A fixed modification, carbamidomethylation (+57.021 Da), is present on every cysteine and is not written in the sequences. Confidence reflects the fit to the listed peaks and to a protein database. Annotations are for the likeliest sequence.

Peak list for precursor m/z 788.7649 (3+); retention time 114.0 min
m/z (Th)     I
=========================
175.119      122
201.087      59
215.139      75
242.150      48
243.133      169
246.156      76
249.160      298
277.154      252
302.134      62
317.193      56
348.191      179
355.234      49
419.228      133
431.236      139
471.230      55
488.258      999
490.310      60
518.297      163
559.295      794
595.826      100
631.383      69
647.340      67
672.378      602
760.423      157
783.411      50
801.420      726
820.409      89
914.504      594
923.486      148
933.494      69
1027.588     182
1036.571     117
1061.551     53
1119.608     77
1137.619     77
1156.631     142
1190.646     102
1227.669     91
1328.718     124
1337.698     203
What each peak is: 175.12 [y1 +R], 246.16 [y2 +A], 317.19 [y3 +A], 431.24 [y4 +N], 488.26 [y5 +G], 559.30 [y6 +A], 672.38 [y7 +L], 801.42 [y8 +E], 914.50 [y9 +L], 1027.59 [y10 +I], 1156.63 [y11 +E], 1227.67 [y12 +A], 1328.72 [y13 +T], 277.15 [b2 +YL], 348.19 [b3 +A], 419.23 [b4 +A], 518.30 [b5 +V], 631.38 [b6 +L], 760.42 [b7 +E], 923.49 [b8 +Y], 1036.57 [b9 +L], 1137.62 [b10 +T], 1337.70 [b12 +AE], 471.23 [y5-NH3], 783.41 [y8-H2O], 1119.61 [b10-H2O], 1190.65 [b11-H2O], 249.16 [a2], 201.09 [internal-AE], 215.14 [internal-LT], 242.15 [internal-AAV], 243.13 [internal-LE], 302.13 [internal-TAE], 355.23 [internal-LAAV]
ID: YLAAVLEYLTAEILELAGNAAR
Match probability: 99%
Calculated monoisotopic mass: 2363.2737 Da; Explained intensity: 94%; Bonds covered: 20 of 21; Residues whose order the peaks leave open: Y1-L2

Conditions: This one is from Homo sapiens. Recorded for this sample: material: lung tissue; clinical group: adjacent non-malignant lung tissue; method: nanoLC-MS/MS, Q Exactive Plus, data-dependent, label-free. Peptides were fragmented with HCD.